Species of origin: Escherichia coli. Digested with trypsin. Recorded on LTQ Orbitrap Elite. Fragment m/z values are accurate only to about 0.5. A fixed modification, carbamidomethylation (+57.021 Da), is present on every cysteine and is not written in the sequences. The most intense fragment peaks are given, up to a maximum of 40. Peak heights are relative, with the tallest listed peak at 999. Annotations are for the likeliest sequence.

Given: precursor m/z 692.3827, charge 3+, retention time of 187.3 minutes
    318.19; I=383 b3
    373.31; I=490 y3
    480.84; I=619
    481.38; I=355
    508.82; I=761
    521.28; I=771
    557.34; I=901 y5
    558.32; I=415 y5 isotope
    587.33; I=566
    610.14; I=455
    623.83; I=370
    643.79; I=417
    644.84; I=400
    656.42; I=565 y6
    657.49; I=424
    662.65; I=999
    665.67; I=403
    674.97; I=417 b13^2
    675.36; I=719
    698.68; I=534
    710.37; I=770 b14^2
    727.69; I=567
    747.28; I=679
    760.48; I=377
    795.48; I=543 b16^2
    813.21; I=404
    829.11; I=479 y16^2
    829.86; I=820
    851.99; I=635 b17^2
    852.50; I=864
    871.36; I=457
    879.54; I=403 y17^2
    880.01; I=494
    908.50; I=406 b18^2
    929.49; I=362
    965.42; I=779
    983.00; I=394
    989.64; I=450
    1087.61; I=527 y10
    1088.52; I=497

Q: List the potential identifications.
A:
#1 LGFTGRGEGIACEAVALLIK	confident, 99%

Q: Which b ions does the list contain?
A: b3, b13, b14, b16, b17 and b18.

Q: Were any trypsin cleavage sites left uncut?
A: Missed after R6; count 1.